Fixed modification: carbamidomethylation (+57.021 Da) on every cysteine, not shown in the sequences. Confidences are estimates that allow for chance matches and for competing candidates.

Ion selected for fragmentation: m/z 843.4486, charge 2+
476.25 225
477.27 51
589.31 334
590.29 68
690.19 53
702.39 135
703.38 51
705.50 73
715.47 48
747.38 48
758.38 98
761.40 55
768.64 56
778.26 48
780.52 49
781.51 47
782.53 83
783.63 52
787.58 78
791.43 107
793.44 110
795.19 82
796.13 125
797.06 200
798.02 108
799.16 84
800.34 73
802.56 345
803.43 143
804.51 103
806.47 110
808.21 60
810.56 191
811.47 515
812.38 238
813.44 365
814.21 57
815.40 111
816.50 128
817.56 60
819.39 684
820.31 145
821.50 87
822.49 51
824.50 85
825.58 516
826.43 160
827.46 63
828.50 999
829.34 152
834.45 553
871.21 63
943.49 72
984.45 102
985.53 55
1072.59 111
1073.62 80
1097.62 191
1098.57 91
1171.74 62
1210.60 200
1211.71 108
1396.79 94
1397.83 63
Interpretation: AVSEQVEQLLLWDR
Probability: 0.99
Molecular formula: C75H120N20O24 | Calculated monoisotopic mass: 1684.8784 Da | Precursor error: +2.5 ppm | Explained intensity: 29% | Cleavages seen: 9 of 13 | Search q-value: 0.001 | Protein: Uncharacterized protein Rv2226 (Rv2226, P9WLH9)
What each peak is:
834.45 → parent-H2O²⁺
589.31 → y4
476.25 → y3
1210.60 → b11
1097.62 → b10
702.39 → y5
1072.59 → y8
815.40 → y6
1211.71 → b11 isotope
984.45 → b9
758.38 → y12²⁺
1396.79 → b12
1098.57 → b10 isotope
1073.62 → y8 isotope
943.49 → y7
590.29 → y4 isotope
1397.83 → b12 isotope
1171.74 → y9
985.53 → b9 isotope
477.27 → y3 isotope
703.38 → y5 isotope

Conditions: Biological source: Mycobacterium tuberculosis variant bovis BCG. Proteolysis: trypsin. The mass spectrometer was LTQ Orbitrap Velos Pro. The fragment scans are low resolution (about ±0.5 m/z).